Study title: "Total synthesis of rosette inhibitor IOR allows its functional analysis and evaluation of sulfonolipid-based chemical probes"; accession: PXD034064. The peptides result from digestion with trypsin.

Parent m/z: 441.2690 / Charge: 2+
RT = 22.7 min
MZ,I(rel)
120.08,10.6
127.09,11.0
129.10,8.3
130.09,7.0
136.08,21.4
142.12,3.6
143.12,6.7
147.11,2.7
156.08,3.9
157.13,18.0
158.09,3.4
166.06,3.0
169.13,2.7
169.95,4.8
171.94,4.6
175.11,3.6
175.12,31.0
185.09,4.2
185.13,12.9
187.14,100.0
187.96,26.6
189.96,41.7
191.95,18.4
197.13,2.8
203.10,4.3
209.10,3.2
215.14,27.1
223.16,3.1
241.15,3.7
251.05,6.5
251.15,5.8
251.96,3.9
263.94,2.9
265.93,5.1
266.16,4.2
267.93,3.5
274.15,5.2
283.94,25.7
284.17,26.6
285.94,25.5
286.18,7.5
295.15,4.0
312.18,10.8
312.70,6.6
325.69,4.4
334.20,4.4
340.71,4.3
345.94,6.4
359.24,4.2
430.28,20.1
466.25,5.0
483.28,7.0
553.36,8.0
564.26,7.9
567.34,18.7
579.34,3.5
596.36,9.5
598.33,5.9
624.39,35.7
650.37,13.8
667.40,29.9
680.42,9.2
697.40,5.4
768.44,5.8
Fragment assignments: 175.12 y_1 +R | 312.18 y_2 +H | 483.28 y_3 +K[+43.0058] | 596.36 y_4 +L | 667.40 y_5 +A | 334.20 y_5++ | 215.14 b_2 +TL | 286.18 b_3 +A | 158.09 y_1-NH3 | 295.15 y_2-NH3 | 466.25 y_3-NH3 | 579.34 y_4-NH3 | 650.37 y_5-NH3 | 325.69 y_5-NH3++ | 197.13 b_2-H2O | 187.14 a_2
Peptide matches:
1. TLALK[+43.0058]HR	0.90
Modified residues: carbamylation on K5 | Monoisotopic mass: 880.5243 Da | Intensity explained: 35% | From protein: Cilia- and flagella-associated protein 52 (PTSG_08270, F2UIH6) | Residues: 91-97 | Neutral mass: 880.523 Da | Residues the ladder does not order: T1-L2